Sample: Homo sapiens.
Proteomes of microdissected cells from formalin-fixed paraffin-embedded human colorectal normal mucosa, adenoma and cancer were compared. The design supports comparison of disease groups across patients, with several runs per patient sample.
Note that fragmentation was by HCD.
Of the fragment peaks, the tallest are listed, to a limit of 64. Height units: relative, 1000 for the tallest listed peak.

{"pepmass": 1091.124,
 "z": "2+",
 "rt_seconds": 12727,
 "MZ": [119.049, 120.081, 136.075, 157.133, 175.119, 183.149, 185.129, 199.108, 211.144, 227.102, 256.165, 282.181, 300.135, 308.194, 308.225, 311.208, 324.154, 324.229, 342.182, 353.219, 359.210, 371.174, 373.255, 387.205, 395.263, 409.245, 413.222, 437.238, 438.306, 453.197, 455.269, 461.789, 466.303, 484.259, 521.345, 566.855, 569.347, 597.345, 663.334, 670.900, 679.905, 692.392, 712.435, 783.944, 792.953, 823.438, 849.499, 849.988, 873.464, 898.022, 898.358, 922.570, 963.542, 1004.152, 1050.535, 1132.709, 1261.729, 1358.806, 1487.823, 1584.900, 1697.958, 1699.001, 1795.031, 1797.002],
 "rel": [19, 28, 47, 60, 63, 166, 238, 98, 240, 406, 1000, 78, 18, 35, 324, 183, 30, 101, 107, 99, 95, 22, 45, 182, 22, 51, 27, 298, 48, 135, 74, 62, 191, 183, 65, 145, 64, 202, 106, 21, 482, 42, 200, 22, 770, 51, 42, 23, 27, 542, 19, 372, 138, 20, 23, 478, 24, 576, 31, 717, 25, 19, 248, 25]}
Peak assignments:
157.133 a2
175.119 y1
183.149 int(PL-CO)
185.129 b2
199.108 int(PE-CO)
211.144 int(PL)
227.102 int(PE)
256.165 b3
300.135 int(AMP)
308.194 int(PLP)
324.154 int(PEP)
324.229 int(LPL)
342.182 int(MPL)
359.210 a4
373.255 y3
387.205 b4
413.222 int(LAMP)
437.238 int(PLPE)
453.197 int(PEPE)
484.259 b5
566.855 y10^2
569.347 a6
597.345 b6
663.334 int(PLPEPE)
670.900 y12-H2O^2
679.905 y12^2
712.435 y6
783.944 y14-H2O^2
792.953 y14^2
823.438 b8
849.499 y15^2
898.022 y16^2
922.570 y8
963.542 y17^2
1132.709 y10
1358.806 y12
1584.900 y14
1795.031 y16
Shortlist:
* ALAMPLPEPEPLPLPLEVVR	99%
PTMs: none; Molecular formula: C102H169N23O27S; Intensity explained: 85%; Bonds covered: 11 of 19; Protein match: RNA-binding protein 42 (RBM42, Q9BTD8); Precursor neutral mass: 2180.233 Da; Order not fixed by the main ion series: A1-L2, P7-E8, P9-E10, P11-L12, P13-L14, P15-E17